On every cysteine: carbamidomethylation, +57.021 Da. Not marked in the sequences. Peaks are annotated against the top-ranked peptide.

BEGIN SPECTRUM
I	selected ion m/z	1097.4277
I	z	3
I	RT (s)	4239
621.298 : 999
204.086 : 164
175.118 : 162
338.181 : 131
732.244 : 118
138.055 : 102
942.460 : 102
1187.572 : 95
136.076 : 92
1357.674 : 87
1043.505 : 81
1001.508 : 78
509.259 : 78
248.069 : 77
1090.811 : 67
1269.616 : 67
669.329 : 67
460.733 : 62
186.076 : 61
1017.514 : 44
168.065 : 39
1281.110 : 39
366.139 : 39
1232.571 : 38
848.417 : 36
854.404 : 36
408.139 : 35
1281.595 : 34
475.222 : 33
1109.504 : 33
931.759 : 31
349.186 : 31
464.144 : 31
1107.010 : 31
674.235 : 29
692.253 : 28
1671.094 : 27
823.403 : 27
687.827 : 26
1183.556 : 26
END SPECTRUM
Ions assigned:
136.076: imm Y
175.118: y1
248.069: b2
338.181: y2
464.144: b4
621.298: y5
692.253: b6
848.417: y7
1109.504: y9
Proposed sequence: SCTDIDECEDNPN[+0.9840]ICDGGQCTNIPGEYR, 30%; SCTDIDECEDNPNICDGGQCTNIPGEYR picked at isotope +1, 25%; SCTDIDECEDN[+0.9840]PNICDGGQCTNIPGEYR, 20%; SCTDIDECEDNPNICDGGQ[+0.9840]CTNIPGEYR, 15%
Protein: Fibrillin-1 (FBN1, P35555); Precursor neutral mass: 3289.261 Da

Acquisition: This one is from Homo sapiens. Cleavage enzyme: trypsin. Fragmentation = HCD.